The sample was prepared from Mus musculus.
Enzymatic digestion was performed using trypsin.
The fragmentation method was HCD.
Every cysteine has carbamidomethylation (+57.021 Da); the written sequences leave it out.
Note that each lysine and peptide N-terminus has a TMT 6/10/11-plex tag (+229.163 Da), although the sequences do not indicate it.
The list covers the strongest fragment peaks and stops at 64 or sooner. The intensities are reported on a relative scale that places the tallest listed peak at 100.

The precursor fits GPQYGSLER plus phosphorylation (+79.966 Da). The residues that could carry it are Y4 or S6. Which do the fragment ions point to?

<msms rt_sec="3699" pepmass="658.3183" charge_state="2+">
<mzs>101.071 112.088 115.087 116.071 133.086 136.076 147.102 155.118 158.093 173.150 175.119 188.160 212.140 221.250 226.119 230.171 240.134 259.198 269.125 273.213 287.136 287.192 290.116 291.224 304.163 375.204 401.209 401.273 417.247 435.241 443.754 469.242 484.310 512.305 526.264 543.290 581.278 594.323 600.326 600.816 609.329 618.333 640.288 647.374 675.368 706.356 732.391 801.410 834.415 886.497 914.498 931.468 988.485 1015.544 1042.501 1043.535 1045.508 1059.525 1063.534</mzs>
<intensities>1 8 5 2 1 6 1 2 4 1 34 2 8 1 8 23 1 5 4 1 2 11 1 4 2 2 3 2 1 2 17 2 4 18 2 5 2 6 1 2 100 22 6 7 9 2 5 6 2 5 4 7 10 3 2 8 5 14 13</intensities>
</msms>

b4 at 675.368 and b5 at 732.391 can be explained by S6 but not by Y4. GPQYGS[Phospho]LER, with S6 as the site.

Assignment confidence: confident
Identified fragments:
101.071,Imm-Q
112.088,Imm-R-NH3
136.076,Imm-Y
158.093,y1-NH3
175.119,y1
226.119,internal-PQ
230.171,intact tag
259.198,a1
287.136,y2-NH3
287.192,b1
304.163,y2
417.247,y3
484.310,a3
512.305,b3
543.290,y5-H3PO4
609.329,p-H3PO4²⁺
647.374,a4
675.368,b4
706.356,y6-H3PO4
732.391,b5
801.410,b6-H3PO4
834.415,y7-H3PO4
914.498,b7-H3PO4
931.468,y8-H3PO4
1043.535,b8-H3PO4